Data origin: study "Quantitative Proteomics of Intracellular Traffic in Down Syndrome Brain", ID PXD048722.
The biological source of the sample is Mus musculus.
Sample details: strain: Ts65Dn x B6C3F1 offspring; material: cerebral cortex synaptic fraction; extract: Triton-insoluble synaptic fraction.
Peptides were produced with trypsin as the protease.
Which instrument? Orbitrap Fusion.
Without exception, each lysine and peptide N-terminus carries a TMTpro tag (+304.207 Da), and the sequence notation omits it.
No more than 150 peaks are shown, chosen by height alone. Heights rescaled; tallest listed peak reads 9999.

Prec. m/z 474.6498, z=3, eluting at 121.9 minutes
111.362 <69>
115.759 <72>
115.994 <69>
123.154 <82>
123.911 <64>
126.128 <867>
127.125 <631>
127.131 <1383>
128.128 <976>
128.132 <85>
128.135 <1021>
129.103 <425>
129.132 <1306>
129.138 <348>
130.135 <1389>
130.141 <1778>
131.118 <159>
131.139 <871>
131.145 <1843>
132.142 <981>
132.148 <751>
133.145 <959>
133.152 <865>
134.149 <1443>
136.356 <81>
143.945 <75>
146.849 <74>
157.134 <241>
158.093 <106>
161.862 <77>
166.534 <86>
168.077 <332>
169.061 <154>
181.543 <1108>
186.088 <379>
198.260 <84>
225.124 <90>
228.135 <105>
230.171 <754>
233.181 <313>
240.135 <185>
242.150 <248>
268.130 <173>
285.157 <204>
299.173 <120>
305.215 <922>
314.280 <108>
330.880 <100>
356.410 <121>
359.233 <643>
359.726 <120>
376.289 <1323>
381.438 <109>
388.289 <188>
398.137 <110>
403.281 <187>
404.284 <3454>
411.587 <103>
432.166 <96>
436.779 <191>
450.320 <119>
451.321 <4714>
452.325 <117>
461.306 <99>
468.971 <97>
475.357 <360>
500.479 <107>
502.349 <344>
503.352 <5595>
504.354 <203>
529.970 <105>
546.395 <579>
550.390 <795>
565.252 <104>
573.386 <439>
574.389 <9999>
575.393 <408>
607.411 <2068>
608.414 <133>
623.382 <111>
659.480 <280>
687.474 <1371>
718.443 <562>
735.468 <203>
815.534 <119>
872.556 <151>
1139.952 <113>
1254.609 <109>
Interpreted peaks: 451.321 is y1, 550.390 is y2, 607.411 is y3, 735.468 is y4, 404.284 is b1, 503.352 is b2, 574.389 is b3, 687.474 is b4, 815.534 is b5, 872.556 is b6, 718.443 is y4-NH3, 359.726 is y4-NH3++, 376.289 is a1, 546.395 is a3, 659.480 is a4, 468.971 is prec-NH3+++, 158.093 is internal QG-CO, 186.088 is internal QG, 242.150 is internal IQ, 285.157 is internal QGV, 299.173 is internal IQG, 305.215 is intact tag, 126.128 is reporter, 127.125 is reporter, 127.131 is reporter, 128.128 is reporter, 128.132 is reporter, 128.135 is reporter, 129.132 is reporter, 129.138 is reporter, 130.135 is reporter, 130.141 is reporter, 131.139 is reporter, 131.145 is reporter, 132.142 is reporter, 132.148 is reporter, 133.145 is reporter, 133.152 is reporter, 134.149 is reporter, 452.325 is y1 13C, 504.354 is b2 13C, 575.393 is b3 13C, 608.414 is y3 13C
Best hit: VVAIQGVK
Certainty: 99%
Precursor mass error: +0.9 ppm | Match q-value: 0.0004